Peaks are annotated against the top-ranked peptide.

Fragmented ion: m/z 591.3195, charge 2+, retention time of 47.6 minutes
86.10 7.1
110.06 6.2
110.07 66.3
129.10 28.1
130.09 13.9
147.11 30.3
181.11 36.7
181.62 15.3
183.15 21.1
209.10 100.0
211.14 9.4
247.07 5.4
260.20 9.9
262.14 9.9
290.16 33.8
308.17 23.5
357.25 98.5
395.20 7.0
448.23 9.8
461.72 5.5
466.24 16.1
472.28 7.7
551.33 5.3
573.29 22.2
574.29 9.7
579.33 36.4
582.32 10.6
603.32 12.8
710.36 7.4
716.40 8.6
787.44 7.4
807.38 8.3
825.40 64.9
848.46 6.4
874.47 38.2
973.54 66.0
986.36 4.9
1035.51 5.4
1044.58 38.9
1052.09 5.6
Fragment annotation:
mz,ion
147.11,y1+ +K
260.20,y2+ +I
357.25,y3+ +P
472.28,y4+ +D
603.32,y5+ +M
716.40,y6+ +I
787.44,y7+ +A
874.47,y8+ +S
973.54,y9+ +V
1044.58,y10+ +A
209.10,b2+ +HA
308.17,b3+ +V
395.20,b4+ +S
466.24,b5+ +A
579.33,b6+ +I
290.16,b6++
710.36,b7+ +M
825.40,b8+ +D
461.72,b9++ +P
1035.51,b10+ +I
129.10,y1-H2O+
130.09,y1-NH3+
448.23,b5-H2O+
807.38,b8-H2O+
181.11,a2+
551.33,a6+
582.32,prec-H2O++
183.15,PI-CO internal
211.14,PI internal
247.07,MD internal
86.10,imm(L/I)
110.07,imm(H)
Top candidate: HAVSAIMDPIK [99%]
Modifications: none
Chemical formula: C52H88N14O15S
Monoisotopic mass: 1180.6274 Da
Precursor mass error: -2.5 ppm
Cleavages seen: 10 of 10
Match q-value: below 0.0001
Order not shown by the fragments: none

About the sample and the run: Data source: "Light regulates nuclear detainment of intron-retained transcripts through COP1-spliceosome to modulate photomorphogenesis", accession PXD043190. Species of origin: Arabidopsis thaliana. Conditions of this sample: genotype: DCS2 overexpression (YFP tag); treatment: immunoprecipitation bait DCS2 (YFP tag). enzyme=trypsin. Measured on Orbitrap Fusion (HCD).